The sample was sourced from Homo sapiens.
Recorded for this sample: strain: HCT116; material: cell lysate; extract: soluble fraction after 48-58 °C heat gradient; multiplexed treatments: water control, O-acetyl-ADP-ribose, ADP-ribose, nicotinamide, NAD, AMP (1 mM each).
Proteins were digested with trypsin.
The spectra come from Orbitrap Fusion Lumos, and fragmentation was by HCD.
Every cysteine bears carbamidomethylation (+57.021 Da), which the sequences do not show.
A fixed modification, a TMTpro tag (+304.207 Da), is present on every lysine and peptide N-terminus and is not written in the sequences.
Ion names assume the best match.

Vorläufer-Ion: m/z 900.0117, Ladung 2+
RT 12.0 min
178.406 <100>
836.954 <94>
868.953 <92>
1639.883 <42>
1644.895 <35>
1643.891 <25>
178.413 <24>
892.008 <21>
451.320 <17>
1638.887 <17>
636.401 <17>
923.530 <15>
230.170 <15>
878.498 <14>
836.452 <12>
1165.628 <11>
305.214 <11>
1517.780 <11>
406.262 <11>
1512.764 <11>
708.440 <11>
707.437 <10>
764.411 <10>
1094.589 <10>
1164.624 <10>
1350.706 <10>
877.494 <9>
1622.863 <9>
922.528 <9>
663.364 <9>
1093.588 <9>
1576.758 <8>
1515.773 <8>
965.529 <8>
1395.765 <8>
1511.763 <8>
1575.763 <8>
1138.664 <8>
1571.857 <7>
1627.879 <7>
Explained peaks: 451.320: y1+ +K | 636.401: y3+ +GQ | 707.437: y4+ +A | 922.528: y6+ +SQ | 406.262: b1+ +T | 663.364: b3+ +QE | 764.411: b4+ +T | 877.494: b5+ +L | 305.214: whole tag
Possible peptides:
1) TQETLSQAGQK (confidence 90%)
Modified residues: only the fixed ones
Chemical formula: C64[13C]14H133N17[15N]4O26
Calculated mass: 1798.0082 Da
Matched intensity: 13%
Backbone bonds with an ion: 7 of 10
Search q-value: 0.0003
Protein: Tumor protein D54 (TPD52L2, O43399)
Organism: Homo sapiens
Observed mass: 1798.009 Da
Residues whose order the peaks leave open: Q2-E3, S6-Q7, G9-Q10